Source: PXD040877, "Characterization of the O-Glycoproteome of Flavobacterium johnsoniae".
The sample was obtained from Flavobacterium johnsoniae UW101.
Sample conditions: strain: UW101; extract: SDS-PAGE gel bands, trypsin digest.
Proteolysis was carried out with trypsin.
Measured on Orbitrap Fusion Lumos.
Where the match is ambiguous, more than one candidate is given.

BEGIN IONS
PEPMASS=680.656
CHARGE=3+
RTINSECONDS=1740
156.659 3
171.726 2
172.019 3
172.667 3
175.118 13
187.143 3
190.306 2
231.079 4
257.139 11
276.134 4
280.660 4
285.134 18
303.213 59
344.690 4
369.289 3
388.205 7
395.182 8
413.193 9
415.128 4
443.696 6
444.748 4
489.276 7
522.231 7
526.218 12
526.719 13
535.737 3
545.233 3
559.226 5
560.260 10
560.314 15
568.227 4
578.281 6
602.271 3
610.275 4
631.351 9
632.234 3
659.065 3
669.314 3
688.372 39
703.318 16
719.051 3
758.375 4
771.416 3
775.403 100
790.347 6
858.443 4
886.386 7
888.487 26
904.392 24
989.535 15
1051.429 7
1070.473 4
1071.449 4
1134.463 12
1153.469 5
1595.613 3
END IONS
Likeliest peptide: HFQFE(me)SNM(ox)TLSGAAADKR 90%
Formula: C87H134N26O29S
Monoisotopic mass: 2038.9531 Da
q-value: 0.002
Source protein: 4Fe-4S ferredoxin, iron-sulfur binding domain protein (Fjoh_1635, A5FJF2)
Organism: Flavobacterium johnsoniae
Ion assignments:
175.118,y1+
303.213,y2+
489.276,y4+
560.314,y5+
280.660,y5++
631.351,y6+
688.372,y7+
344.690,y7++
775.403,y8+
388.205,y8++
888.487,y9+
444.748,y9++
989.535,y10+
285.134,b2+
413.193,b3+
560.260,b4+
703.318,b5+
790.347,b6+
904.392,b7+
1051.429,b8+
526.218,b8++
758.375,y8-NH3+
395.182,b3-H2O+
886.386,b7-H2O+
443.696,b7-H2O++
1134.463,b9-H2O+
568.227,b9-NH3++
257.139,a2+
276.134,int(FQ)
526.719,b8++ M+1